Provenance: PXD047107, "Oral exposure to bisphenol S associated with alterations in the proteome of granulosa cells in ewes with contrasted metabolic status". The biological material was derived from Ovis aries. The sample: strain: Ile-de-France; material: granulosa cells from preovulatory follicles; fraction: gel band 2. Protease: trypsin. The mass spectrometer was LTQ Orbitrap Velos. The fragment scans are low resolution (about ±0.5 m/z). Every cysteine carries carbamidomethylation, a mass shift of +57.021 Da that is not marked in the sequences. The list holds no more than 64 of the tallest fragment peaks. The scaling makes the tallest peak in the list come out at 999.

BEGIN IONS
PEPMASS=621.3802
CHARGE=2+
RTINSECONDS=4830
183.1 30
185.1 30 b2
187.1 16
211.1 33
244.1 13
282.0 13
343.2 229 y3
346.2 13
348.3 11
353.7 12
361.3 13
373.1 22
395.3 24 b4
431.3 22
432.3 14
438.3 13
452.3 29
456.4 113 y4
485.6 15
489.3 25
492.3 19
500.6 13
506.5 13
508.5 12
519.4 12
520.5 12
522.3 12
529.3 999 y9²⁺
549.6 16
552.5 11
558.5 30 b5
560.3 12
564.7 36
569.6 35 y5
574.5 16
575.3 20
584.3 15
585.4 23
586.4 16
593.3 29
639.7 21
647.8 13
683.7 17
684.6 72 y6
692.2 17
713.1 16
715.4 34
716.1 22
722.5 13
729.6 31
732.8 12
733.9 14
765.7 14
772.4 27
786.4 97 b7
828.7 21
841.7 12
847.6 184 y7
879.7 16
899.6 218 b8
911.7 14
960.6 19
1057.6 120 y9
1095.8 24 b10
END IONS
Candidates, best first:
1) LAPIYDLIPVK [firm, 99%]
Mods: none; Formula: C61H100N12O15; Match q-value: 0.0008; Order taken from the database: L1-A2, P3-I4, P9-V10